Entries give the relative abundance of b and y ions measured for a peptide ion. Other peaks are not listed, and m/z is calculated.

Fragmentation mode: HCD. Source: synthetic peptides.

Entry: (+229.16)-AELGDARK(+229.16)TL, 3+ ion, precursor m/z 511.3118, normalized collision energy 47
132.10	6	y1
233.15	9	y2
301.21	48	b1
373.76	2	y4++
409.28	88	y5++
430.25	100	b2
466.79	1	y6++
471.76	3	b7++
495.30	4	y7++
543.33	20	b3
551.84	4	y8++
590.41	23	y3
600.36	23	b4
715.38	60	b5
786.42	5	b6
817.55	1	y5
942.52	2	b7
989.59	1	y7

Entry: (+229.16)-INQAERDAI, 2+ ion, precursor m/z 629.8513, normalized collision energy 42
132.10	27	y1
203.14	14	y2
343.25	69	b1
457.30	61	b2
471.27	41	b6++
474.27	48	y4
528.79	94	b7++
564.30	10	b8++
585.36	100	b3
603.31	10	y5
656.39	76	b4
674.35	17	y6
785.44	59	b5
916.45	63	y8

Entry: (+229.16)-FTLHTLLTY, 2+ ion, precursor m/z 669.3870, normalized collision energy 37
182.08	5	y1
283.13	10	y2
364.72	76	b4++
377.24	2	b1
415.24	100	b5++
471.78	16	b6++
478.29	16	b2
528.33	4	b7++
591.37	82	b3
728.43	19	b4
829.48	11	b5
942.56	4	b6
1055.65	1	b7

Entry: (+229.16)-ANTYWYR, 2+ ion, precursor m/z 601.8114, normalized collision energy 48
175.12	100	y1
301.21	47	b1
338.18	18	y2
415.25	74	b2
516.30	95	b3
524.26	7	y3
679.36	22	b4
687.32	5	y4
788.37	2	y5
1028.50	1	b6

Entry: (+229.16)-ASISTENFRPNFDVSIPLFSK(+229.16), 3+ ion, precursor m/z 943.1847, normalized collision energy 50
301.21	77	b1
376.28	43	y1
388.24	100	b2
463.31	26	y2
501.32	38	b3
560.35	7	y8++
588.36	40	b4
610.38	18	y3
689.40	20	b5
723.46	6	y4
818.45	25	b6
820.51	11	y5
854.93	12	b13++
932.49	22	b7
1079.56	5	b8